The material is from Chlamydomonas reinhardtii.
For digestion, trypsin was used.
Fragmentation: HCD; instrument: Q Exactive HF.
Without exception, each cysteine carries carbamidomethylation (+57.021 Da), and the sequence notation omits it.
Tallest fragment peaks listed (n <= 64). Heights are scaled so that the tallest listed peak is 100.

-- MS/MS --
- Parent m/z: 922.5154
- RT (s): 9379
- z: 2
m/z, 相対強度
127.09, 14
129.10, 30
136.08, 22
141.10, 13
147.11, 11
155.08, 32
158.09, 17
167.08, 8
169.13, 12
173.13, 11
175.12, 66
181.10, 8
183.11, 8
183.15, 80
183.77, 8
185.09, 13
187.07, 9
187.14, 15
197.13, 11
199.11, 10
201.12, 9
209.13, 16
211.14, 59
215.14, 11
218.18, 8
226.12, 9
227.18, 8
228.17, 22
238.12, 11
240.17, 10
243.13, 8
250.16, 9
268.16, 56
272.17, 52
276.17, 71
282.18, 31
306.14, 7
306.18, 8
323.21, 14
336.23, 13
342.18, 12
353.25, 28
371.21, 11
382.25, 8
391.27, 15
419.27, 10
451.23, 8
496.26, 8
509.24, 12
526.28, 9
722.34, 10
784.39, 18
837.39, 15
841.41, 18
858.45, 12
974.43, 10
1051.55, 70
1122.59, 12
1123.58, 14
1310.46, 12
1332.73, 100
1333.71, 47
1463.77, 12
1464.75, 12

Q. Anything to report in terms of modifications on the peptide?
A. None to report.

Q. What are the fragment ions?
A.
175.12 → y1
276.17 → y2
784.39 → y7
841.41 → y8
1051.55 → y10
526.28 → y10²⁺
1122.59 → y11
1332.73 → y13
1463.77 → y14
268.16 → b3
158.09 → y1-NH3
250.16 → b3-H2O
240.17 → a3
282.18 → int PLA
342.18 → int PLM
1123.58 → y11 M+1

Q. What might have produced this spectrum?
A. LGPLMPLAPIGPPQADTR, confident, 99%

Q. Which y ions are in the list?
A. y1, y2, y7, y8, y10, y11, y13 and y14.

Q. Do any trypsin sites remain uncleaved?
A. None were missed.